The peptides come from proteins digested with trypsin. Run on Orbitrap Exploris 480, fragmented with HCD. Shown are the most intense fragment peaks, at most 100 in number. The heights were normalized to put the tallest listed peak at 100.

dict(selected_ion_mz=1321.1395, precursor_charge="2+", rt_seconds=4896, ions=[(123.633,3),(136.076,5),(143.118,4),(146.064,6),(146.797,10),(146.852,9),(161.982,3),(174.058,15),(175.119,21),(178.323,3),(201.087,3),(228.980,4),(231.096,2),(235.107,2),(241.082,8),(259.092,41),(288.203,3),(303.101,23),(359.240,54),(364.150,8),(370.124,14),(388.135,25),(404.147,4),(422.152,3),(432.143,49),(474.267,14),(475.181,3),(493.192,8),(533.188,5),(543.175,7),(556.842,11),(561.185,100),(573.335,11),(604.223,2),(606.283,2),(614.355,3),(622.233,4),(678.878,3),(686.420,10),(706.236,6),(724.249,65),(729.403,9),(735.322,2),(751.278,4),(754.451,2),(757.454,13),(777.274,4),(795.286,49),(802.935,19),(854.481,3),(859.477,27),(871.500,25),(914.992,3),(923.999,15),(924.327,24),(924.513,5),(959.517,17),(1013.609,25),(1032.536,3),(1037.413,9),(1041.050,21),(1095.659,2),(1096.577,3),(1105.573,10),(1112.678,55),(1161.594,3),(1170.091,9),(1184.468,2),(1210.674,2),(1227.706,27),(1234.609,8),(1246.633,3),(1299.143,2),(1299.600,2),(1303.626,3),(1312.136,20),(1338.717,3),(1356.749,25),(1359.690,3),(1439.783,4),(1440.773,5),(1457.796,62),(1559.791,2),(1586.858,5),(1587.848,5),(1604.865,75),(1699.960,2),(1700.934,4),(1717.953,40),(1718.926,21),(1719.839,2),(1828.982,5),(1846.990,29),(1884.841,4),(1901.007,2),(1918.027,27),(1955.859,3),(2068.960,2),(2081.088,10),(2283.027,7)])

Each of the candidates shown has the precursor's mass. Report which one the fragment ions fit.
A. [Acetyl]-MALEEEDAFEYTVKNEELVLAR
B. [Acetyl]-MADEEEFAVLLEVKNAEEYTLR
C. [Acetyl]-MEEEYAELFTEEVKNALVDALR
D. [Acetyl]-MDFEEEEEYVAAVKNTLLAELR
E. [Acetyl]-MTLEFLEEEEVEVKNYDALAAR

C - [Acetyl]-MEEEYAELFTEEVKNALVDALR. b and y ions matched to peaks: 5 for A, 4 for B, 37 for C, 4 for D and 3 for E.

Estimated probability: 99%
Marked peaks: immonium Y 136.076, a1 146.064, b1 174.058, y1 175.119, int. AE 201.087, int. TE 231.096, int. YA 235.107, int. EE-18 241.082, int. EE 259.092, y2 288.203, b2 303.101, y3 359.240, int. EYA 364.150, int. EEE-18 370.124, int. EEE 388.135, a3 404.147, int. EEY 422.152, b3 432.143, y4 474.267, int. EEYA 493.192, a4 533.188, b4-18 543.175, b4 561.185, y5 573.335, y11^2 614.355, y12^2 678.878, y6 686.420, b5-18 706.236, b5 724.249, y13^2 729.403, y7 757.454, b6-18 777.274, b6 795.286, y14^2 802.935, y15^2 859.477, y8 871.500, y16-18^2 914.992, y16^2 923.999, b7 924.327, y17^2 959.517, y18-17^2 1032.536, b8 1037.413, y18^2 1041.050, y19^2 1105.573, y20^2 1170.091, y11-17 1210.674, y11 1227.706, y21^2 1234.609, parent-18^2 1312.136, y12 1356.749, y13-18 1439.783, y13-17 1440.773, y13 1457.796, y14-18 1586.858, y14-17 1587.848, y14 1604.865, y15-17 1700.934, y15 1717.953, y16-18 1828.982, y16 1846.990, y17-17 1901.007, y17 1918.027, b16 1955.859, y18 2081.088, b19 2283.027